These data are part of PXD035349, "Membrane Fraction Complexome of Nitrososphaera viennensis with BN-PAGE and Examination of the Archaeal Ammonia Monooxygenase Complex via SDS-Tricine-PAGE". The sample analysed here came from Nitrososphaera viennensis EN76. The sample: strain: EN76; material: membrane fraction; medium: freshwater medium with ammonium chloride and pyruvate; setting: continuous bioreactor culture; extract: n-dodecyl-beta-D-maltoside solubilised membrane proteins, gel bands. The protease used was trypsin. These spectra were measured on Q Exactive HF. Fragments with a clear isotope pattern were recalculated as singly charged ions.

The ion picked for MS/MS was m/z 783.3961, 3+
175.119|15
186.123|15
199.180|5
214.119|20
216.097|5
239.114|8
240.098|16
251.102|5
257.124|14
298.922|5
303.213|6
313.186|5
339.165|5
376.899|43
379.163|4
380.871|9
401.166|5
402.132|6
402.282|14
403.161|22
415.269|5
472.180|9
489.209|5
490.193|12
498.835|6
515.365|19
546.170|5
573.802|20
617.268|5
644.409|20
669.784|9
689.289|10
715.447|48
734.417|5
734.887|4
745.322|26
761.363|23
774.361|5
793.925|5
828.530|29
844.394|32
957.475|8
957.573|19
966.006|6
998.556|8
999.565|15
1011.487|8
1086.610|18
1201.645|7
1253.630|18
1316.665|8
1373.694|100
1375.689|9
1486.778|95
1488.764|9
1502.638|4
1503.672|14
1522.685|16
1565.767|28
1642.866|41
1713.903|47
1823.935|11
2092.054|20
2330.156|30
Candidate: QQYSQAGVLGDDEELAEIVKR
Assignment confidence: very high
Chemical formula: C100H162N28O37 | Mass error: +0.4 ppm | Protein match: Large ribosomal subunit protein uL30 (rpl30p, A0A060HK13) | Location: 135-155 | Measured neutral mass: 2347.166 Da
Peak labels: y1 (175.119) | y2 (303.213) | y3 (402.282) | y4 (515.365) | y5 (644.409) | y6 (715.447) | y7 (828.530) | y8 (957.573) | y9 (1086.610) | y10 (1201.645) | y11 (1316.665) | y12 (1373.694) | y13 (1486.778) | y15 (1642.866) | y16 (1713.903) | y19 (2092.054) | b2 (257.124) | y13-H2O++ (734.887) | y17-H2O (1823.935) | b2-H2O (239.114) | b2-NH3 (240.098) | b3-NH3 (403.161) | b4-H2O (489.209) | b4-NH3 (490.193) | b5-H2O (617.268) | b6-NH3 (689.289) | b7-H2O (745.322) | b8-H2O (844.394) | b9-H2O (957.475) | b14-H2O (1502.638) | int(SQ) (216.097) | int(YS) (251.102) | int(QYS) (379.163) | int(LGDD) (401.166)